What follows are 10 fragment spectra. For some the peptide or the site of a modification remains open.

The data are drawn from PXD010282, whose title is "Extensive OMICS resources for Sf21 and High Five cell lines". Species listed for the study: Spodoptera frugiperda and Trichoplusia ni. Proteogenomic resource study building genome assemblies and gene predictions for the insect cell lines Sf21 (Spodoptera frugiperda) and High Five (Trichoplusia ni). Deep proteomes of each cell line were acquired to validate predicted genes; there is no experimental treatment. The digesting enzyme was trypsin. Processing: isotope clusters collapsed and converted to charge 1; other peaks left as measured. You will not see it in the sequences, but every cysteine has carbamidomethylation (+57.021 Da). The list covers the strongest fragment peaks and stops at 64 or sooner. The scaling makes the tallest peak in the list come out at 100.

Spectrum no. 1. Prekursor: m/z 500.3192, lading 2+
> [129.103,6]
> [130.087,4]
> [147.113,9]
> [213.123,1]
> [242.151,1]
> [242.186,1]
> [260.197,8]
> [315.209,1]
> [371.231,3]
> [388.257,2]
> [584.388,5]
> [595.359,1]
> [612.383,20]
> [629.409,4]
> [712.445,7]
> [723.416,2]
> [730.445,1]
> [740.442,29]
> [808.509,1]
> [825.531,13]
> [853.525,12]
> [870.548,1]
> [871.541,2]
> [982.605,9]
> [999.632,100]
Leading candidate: RITQLQLK
Est. probability: 99%
Runners-up: nothing close
Mods: none
Molecular formula: C44H82N14O12
Bonds covered: 4 of 7
Neutral mass: 998.624 Da
Assigned peaks:
> [129.103,6] y1-H2O+
> [130.087,4] y1-NH3+
> [147.113,9] y1+
> [213.123,1] ?
> [242.151,1] internal QL
> [242.186,1] y2-H2O+
> [260.197,8] y2+
> [315.209,1] ?
> [371.231,3] y3-NH3+
> [388.257,2] y3+
> [584.388,5] a5+
> [595.359,1] b5-NH3+
> [612.383,20] b5+
> [629.409,4] ?
> [712.445,7] a6+
> [723.416,2] b6-NH3+
> [730.445,1] y6+
> [740.442,29] b6+
> [808.509,1] ?
> [825.531,13] a7+
> [853.525,12] b7+
> [870.548,1] ?
> [871.541,2] ?
> [982.605,9] ?
> [999.632,100] precursor+

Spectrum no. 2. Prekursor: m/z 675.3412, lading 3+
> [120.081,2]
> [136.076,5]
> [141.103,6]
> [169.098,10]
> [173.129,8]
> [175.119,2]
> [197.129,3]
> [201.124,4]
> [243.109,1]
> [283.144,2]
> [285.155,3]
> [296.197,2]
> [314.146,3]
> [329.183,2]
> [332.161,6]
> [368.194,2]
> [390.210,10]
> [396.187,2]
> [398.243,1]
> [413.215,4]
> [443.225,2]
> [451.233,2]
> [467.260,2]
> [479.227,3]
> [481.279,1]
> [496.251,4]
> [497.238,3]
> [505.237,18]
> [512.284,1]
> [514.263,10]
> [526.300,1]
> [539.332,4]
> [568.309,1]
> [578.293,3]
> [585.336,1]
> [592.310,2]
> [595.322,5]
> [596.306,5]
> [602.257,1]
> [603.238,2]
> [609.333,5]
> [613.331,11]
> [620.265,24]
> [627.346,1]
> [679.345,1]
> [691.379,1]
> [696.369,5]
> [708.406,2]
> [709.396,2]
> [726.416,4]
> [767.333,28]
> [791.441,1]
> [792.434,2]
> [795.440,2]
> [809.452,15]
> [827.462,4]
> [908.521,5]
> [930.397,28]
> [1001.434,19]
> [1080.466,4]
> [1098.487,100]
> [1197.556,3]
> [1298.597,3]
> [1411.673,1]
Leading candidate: TVQNAVITVPAYFNDSQR picked at isotope +1
Est. probability: 90%
Runners-up: nothing close
Mods: none
Molecular formula: C89H139N25O29
Bonds covered: 10 of 17
Neutral mass: 2023.002 Da (M+1 peak)
Assigned peaks:
> [120.081,2] imm(F)
> [136.076,5] imm(Y)
> [141.103,6] ?
> [169.098,10] ?
> [173.129,8] a2+
> [175.119,2] y1+
> [197.129,3] ?
> [201.124,4] b2+
> [243.109,1] ?
> [283.144,2] ?
> [285.155,3] internal NAV
> [296.197,2] ?
> [314.146,3] internal QNA
> [329.183,2] b3+
> [332.161,6] internal PAY
> [368.194,2] ?
> [390.210,10] y3+
> [396.187,2] ?
> [398.243,1] internal NAVI
> [413.215,4] internal VQNA
> [443.225,2] b4+
> [451.233,2] ?
> [467.260,2] ?
> [479.227,3] internal PAYF
> [481.279,1] ?
> [496.251,4] b5-H2O+
> [497.238,3] b5-NH3+
> [505.237,18] y4+
> [512.284,1] ?
> [514.263,10] b5+
> [526.300,1] ?
> [539.332,4] ?
> [568.309,1] ?
> [578.293,3] ?
> [585.336,1] a6+
> [592.310,2] ?
> [595.322,5] b6-H2O+
> [596.306,5] b6-NH3+
> [602.257,1] y5-NH3+
> [603.238,2] ?
> [609.333,5] ?
> [613.331,11] b6+
> [620.265,24] ?
> [627.346,1] ?
> [679.345,1] ?
> [691.379,1] ?
> [696.369,5] ?
> [708.406,2] b7-H2O+
> [709.396,2] ?
> [726.416,4] b7+
> [767.333,28] ?
> [791.441,1] ?
> [792.434,2] ?
> [795.440,2] ?
> [809.452,15] b8-H2O+
> [827.462,4] b8+
> [908.521,5] b9-H2O+
> [930.397,28] ?
> [1001.434,19] ?
> [1080.466,4] y9-NH3+
> [1098.487,100] ?
> [1197.556,3] ?
> [1298.597,3] ?
> [1411.673,1] ?

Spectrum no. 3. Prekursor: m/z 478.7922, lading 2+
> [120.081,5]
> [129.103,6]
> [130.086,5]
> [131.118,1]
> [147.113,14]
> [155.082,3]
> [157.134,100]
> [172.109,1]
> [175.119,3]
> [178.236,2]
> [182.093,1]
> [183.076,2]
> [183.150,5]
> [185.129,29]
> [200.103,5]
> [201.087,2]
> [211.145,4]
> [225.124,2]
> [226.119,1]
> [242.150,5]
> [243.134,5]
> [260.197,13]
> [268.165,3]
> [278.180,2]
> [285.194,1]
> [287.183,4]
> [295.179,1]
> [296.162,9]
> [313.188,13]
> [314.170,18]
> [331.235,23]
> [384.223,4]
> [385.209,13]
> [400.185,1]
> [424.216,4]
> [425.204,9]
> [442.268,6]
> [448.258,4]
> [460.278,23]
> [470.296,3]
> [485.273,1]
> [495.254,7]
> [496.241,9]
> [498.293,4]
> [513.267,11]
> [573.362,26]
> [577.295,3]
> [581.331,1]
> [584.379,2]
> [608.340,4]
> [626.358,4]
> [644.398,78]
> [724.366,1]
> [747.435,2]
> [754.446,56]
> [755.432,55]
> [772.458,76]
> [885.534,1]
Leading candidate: ALQALEALK
Est. probability: 99%
Runners-up: nothing close
Mods: none
Molecular formula: C43H77N11O13
Bonds covered: 8 of 8
Neutral mass: 955.570 Da
Assigned peaks:
> [120.081,5] ?
> [129.103,6] y1-H2O+
> [130.086,5] y1-NH3+
> [131.118,1] ?
> [147.113,14] y1+
> [155.082,3] ?
> [157.134,100] a2+
> [172.109,1] internal QA-CO
> [175.119,3] ?
> [178.236,2] ?
> [182.093,1] ?
> [183.076,2] internal EA-H2O
> [183.150,5] ?
> [185.129,29] b2+
> [200.103,5] internal QA
> [201.087,2] internal EA
> [211.145,4] ?
> [225.124,2] internal LE-H2O
> [226.119,1] ?
> [242.150,5] internal LQ
> [243.134,5] internal LE
> [260.197,13] y2+
> [268.165,3] ?
> [278.180,2] y5-H2O++
> [285.194,1] a3+
> [287.183,4] y5++
> [295.179,1] b3-H2O+
> [296.162,9] b3-NH3+
> [313.188,13] b3+
> [314.170,18] internal ALE
> [331.235,23] y3+
> [384.223,4] b4+
> [385.209,13] internal ALEA
> [400.185,1] ?
> [424.216,4] ?
> [425.204,9] ?
> [442.268,6] y4-H2O+
> [448.258,4] ?
> [460.278,23] y4+
> [470.296,3] ?
> [485.273,1] ?
> [495.254,7] ?
> [496.241,9] ?
> [498.293,4] ?
> [513.267,11] ?
> [573.362,26] y5+
> [577.295,3] ?
> [581.331,1] ?
> [584.379,2] ?
> [608.340,4] b6-H2O+
> [626.358,4] b6+
> [644.398,78] y6+
> [724.366,1] ?
> [747.435,2] ?
> [754.446,56] y7-H2O+
> [755.432,55] y7-NH3+
> [772.458,76] y7+
> [885.534,1] y8+

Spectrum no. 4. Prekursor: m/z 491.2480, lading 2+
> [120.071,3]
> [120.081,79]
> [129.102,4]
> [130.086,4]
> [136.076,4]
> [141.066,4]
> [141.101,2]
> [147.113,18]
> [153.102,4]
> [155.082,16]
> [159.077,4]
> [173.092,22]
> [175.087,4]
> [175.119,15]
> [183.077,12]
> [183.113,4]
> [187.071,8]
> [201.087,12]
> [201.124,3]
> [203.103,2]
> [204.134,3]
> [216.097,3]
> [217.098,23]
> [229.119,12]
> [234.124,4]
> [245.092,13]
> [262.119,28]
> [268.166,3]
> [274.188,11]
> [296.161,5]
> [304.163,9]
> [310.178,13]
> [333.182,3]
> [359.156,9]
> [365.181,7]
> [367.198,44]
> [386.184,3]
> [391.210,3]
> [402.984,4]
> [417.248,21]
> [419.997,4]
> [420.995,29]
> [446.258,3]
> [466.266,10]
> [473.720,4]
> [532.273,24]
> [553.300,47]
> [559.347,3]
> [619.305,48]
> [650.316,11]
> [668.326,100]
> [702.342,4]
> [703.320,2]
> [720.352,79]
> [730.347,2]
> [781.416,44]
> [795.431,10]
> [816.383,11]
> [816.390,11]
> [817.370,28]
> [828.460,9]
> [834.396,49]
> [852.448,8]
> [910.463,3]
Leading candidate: EALDSVGYK
Est. probability: 99%
Runners-up: nothing close
Mods: none
Molecular formula: C43H68N10O16
Bonds covered: 8 of 8
Neutral mass: 980.481 Da
Assigned peaks:
> [120.071,3] ?
> [120.081,79] ?
> [129.102,4] y1-H2O+
> [130.086,4] y1-NH3+
> [136.076,4] imm(Y)
> [141.066,4] ?
> [141.101,2] ?
> [147.113,18] y1+
> [153.102,4] ?
> [155.082,16] ?
> [159.077,4] ?
> [173.092,22] a2+
> [175.087,4] ?
> [175.119,15] ?
> [183.077,12] b2-H2O+
> [183.113,4] ?
> [187.071,8] ?
> [201.087,12] b2+
> [201.124,3] ?
> [203.103,2] ?
> [204.134,3] ?
> [216.097,3] ?
> [217.098,23] ?
> [229.119,12] ?
> [234.124,4] ?
> [245.092,13] ?
> [262.119,28] ?
> [268.166,3] ?
> [274.188,11] ?
> [296.161,5] b3-H2O+
> [304.163,9] ?
> [310.178,13] y2+
> [333.182,3] ?
> [359.156,9] internal DSVG
> [365.181,7] ?
> [367.198,44] y3+
> [386.184,3] ?
> [391.210,3] y7++
> [402.984,4] ?
> [417.248,21] ?
> [419.997,4] ?
> [420.995,29] ?
> [446.258,3] ?
> [466.266,10] y4+
> [473.720,4] ?
> [532.273,24] ?
> [553.300,47] y5+
> [559.347,3] ?
> [619.305,48] ?
> [650.316,11] y6-H2O+
> [668.326,100] y6+
> [702.342,4] ?
> [703.320,2] ?
> [720.352,79] ?
> [730.347,2] ?
> [781.416,44] y7+
> [795.431,10] ?
> [816.383,11] ?
> [816.390,11] ?
> [817.370,28] b8-H2O+
> [828.460,9] ?
> [834.396,49] ?
> [852.448,8] y8+
> [910.463,3] ?

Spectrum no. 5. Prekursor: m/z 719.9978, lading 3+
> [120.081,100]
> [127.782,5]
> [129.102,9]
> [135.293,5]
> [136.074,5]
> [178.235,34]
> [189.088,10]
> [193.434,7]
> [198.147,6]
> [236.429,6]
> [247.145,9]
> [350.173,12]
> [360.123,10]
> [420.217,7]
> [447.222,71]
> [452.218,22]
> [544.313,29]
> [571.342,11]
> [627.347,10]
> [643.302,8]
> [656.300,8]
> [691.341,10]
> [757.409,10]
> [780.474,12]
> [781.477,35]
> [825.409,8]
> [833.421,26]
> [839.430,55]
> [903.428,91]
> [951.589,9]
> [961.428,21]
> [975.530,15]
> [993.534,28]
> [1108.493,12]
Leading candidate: TSVDEKWDFFPDM[+15.9949]PQATK
Est. probability: 90%
Runners-up: nothing close
Mods: oxidation on M13
Molecular formula: C97H140N22O32S
Bonds covered: 6 of 17
Neutral mass: 2156.972 Da
Assigned peaks:
> [120.081,100] imm(F)
> [127.782,5] ?
> [129.102,9] y1-H2O+
> [135.293,5] ?
> [136.074,5] ?
> [178.235,34] ?
> [189.088,10] b2+
> [193.434,7] ?
> [198.147,6] ?
> [236.429,6] ?
> [247.145,9] ?
> [350.173,12] ?
> [360.123,10] internal PDM[+15.9949]
> [420.217,7] y8-CH4SO++
> [447.222,71] ?
> [452.218,22] y8++
> [544.313,29] y5+
> [571.342,11] ?
> [627.347,10] y6-CH4SO+
> [643.302,8] b6-NH3+
> [656.300,8] ?
> [691.341,10] y6+
> [757.409,10] ?
> [780.474,12] ?
> [781.477,35] ?
> [825.409,8] ?
> [833.421,26] ?
> [839.430,55] y8-CH4SO+
> [903.428,91] y8+
> [951.589,9] ?
> [961.428,21] b8+
> [975.530,15] ?
> [993.534,28] ?
> [1108.493,12] b9+

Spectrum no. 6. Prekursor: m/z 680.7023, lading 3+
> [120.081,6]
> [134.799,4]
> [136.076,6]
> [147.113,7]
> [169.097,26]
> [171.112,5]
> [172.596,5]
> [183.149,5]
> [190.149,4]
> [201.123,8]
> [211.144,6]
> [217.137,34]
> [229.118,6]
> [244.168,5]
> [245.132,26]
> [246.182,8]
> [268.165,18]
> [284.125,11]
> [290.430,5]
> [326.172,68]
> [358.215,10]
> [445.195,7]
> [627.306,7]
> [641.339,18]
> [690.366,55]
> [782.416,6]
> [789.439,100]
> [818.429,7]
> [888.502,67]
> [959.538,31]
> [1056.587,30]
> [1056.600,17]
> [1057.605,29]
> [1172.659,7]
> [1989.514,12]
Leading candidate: MLIATEPLDPAVVSEEVVK
Est. probability: 99%
Runners-up: nothing close
Mods: none
Molecular formula: C91H154N20O30S
Bonds covered: 9 of 18
Neutral mass: 2039.085 Da
Assigned peaks:
> [120.081,6] ?
> [134.799,4] ?
> [136.076,6] ?
> [147.113,7] y1+
> [169.097,26] internal PA
> [171.112,5] internal AV
> [172.596,5] ?
> [183.149,5] internal PL-CO
> [190.149,4] ?
> [201.123,8] internal LD-CO
> [211.144,6] internal PL
> [217.137,34] a2+
> [229.118,6] internal LD
> [244.168,5] ?
> [245.132,26] b2+
> [246.182,8] y2+
> [268.165,18] internal PAV
> [284.125,11] internal DPA
> [290.430,5] ?
> [326.172,68] internal PLD
> [358.215,10] b3+
> [445.195,7] internal VSEE
> [627.306,7] ?
> [641.339,18] b6-H2O+
> [690.366,55] y6+
> [782.416,6] ?
> [789.439,100] y7+
> [818.429,7] ?
> [888.502,67] y8+
> [959.538,31] y9+
> [1056.587,30] y10+
> [1056.600,17] ?
> [1057.605,29] ?
> [1172.659,7] ?
> [1989.514,12] ?

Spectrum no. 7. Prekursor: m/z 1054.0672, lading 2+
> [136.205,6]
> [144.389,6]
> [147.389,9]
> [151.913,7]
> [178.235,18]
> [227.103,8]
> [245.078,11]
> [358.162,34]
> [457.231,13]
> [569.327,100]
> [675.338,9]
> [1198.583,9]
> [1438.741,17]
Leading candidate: EDLVLVLQSDNPSKPPEVK
Est. probability: 90%
Runners-up: nothing close
Mods: none
Molecular formula: C93H155N23O32
Bonds covered: 4 of 18
Neutral mass: 2106.120 Da
Assigned peaks:
> [136.205,6] ?
> [144.389,6] ?
> [147.389,9] ?
> [151.913,7] ?
> [178.235,18] ?
> [227.103,8] internal PE
> [245.078,11] b2+
> [358.162,34] b3+
> [457.231,13] b4+
> [569.327,100] y5+
> [675.338,9] ?
> [1198.583,9] ?
> [1438.741,17] ?

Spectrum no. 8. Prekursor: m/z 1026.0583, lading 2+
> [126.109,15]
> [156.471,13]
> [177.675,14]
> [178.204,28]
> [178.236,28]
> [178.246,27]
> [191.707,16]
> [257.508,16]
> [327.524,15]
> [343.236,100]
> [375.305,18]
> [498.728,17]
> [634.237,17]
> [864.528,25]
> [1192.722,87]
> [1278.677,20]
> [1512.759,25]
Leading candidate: GKEDSENVISKPEVPVPVK
Est. probability: 60%
Runners-up: none of these - 40%
Neutral mass: 2050.102 Da
Assigned peaks:
> [126.109,15] ?
> [156.471,13] ?
> [177.675,14] ?
> [178.204,28] ?
> [178.236,28] ?
> [178.246,27] ?
> [191.707,16] ?
> [257.508,16] ?
> [327.524,15] ?
> [343.236,100] y3+
> [375.305,18] ?
> [498.728,17] ?
> [634.237,17] ?
> [864.528,25] y8+
> [1192.722,87] y11+
> [1278.677,20] ?
> [1512.759,25] b14+

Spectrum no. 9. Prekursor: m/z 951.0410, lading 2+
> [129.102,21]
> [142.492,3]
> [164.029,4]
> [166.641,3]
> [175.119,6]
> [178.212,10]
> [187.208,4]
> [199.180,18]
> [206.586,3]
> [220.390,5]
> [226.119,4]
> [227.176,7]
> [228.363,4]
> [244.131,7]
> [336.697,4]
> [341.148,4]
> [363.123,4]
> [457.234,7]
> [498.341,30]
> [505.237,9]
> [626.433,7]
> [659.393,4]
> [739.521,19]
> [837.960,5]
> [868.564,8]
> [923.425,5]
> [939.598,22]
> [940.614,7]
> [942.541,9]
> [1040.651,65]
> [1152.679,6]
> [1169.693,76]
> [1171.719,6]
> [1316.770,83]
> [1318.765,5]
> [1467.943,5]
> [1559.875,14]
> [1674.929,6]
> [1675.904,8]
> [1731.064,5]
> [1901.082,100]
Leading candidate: IIDDKFETAELKPIIR
Est. probability: 99%
Runners-up: nothing close
Mods: none
Molecular formula: C87H145N21O26
Bonds covered: 12 of 15
Neutral mass: 1900.067 Da
Assigned peaks:
> [129.102,21] ?
> [142.492,3] ?
> [164.029,4] ?
> [166.641,3] ?
> [175.119,6] y1+
> [178.212,10] ?
> [187.208,4] ?
> [199.180,18] a2+
> [206.586,3] ?
> [220.390,5] ?
> [226.119,4] ?
> [227.176,7] b2+
> [228.363,4] ?
> [244.131,7] internal DK
> [336.697,4] ?
> [341.148,4] ?
> [363.123,4] ?
> [457.234,7] b4+
> [498.341,30] y4+
> [505.237,9] ?
> [626.433,7] y5+
> [659.393,4] ?
> [739.521,19] y6+
> [837.960,5] y14++
> [868.564,8] y7+
> [923.425,5] ?
> [939.598,22] y8+
> [940.614,7] ?
> [942.541,9] precursor-NH3++
> [1040.651,65] y9+
> [1152.679,6] y10-NH3+
> [1169.693,76] y10+
> [1171.719,6] ?
> [1316.770,83] y11+
> [1318.765,5] ?
> [1467.943,5] ?
> [1559.875,14] y13+
> [1674.929,6] y14+
> [1675.904,8] ?
> [1731.064,5] ?
> [1901.082,100] precursor+

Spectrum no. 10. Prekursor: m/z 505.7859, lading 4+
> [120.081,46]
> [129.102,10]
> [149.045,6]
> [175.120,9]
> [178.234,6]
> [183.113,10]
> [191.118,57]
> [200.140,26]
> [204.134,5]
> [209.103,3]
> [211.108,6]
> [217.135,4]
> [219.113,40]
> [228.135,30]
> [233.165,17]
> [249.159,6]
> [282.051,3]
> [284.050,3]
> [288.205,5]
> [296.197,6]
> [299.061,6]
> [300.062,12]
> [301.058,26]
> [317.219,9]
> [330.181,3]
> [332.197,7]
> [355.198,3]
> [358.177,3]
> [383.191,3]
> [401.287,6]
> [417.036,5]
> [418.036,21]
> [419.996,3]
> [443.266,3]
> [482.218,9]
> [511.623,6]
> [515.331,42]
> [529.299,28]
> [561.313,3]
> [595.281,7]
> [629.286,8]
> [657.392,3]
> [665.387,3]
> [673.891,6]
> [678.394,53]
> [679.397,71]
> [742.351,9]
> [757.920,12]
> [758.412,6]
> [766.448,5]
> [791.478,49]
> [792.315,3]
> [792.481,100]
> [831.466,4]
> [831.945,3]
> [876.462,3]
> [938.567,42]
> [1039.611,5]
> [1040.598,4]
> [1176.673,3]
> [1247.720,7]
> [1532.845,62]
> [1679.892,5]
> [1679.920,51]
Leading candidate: INLFGEVAHTPALKPDLGK
Est. probability: 99%
Runners-up: nothing close
Mods: none
Molecular formula: C93H150N24O26
Bonds covered: 12 of 18
Neutral mass: 2019.114 Da
Assigned peaks:
> [120.081,46] imm(F)
> [129.102,10] y1-H2O+
> [149.045,6] ?
> [175.120,9] ?
> [178.234,6] ?
> [183.113,10] ?
> [191.118,57] ?
> [200.140,26] a2+
> [204.134,5] y2+
> [209.103,3] ?
> [211.108,6] b2-NH3+
> [217.135,4] ?
> [219.113,40] ?
> [228.135,30] b2+
> [233.165,17] ?
> [249.159,6] ?
> [282.051,3] ?
> [284.050,3] ?
> [288.205,5] ?
> [296.197,6] ?
> [299.061,6] ?
> [300.062,12] ?
> [301.058,26] ?
> [317.219,9] y3+
> [330.181,3] ?
> [332.197,7] ?
> [355.198,3] ?
> [358.177,3] ?
> [383.191,3] internal PDLG
> [401.287,6] ?
> [417.036,5] ?
> [418.036,21] ?
> [419.996,3] ?
> [443.266,3] ?
> [482.218,9] ?
> [511.623,6] y15+++
> [515.331,42] ?
> [529.299,28] y5+
> [561.313,3] ?
> [595.281,7] ?
> [629.286,8] ?
> [657.392,3] y6+
> [665.387,3] y13-NH3++
> [673.891,6] y13++
> [678.394,53] ?
> [679.397,71] ?
> [742.351,9] ?
> [757.920,12] y15-H2O++
> [758.412,6] y15-NH3++
> [766.448,5] ?
> [791.478,49] ?
> [792.315,3] ?
> [792.481,100] ?
> [831.466,4] y16-H2O++
> [831.945,3] y16-NH3++
> [876.462,3] ?
> [938.567,42] y9+
> [1039.611,5] y10+
> [1040.598,4] ?
> [1176.673,3] y11+
> [1247.720,7] y12+
> [1532.845,62] y15+
> [1679.892,5] ?
> [1679.920,51] y16+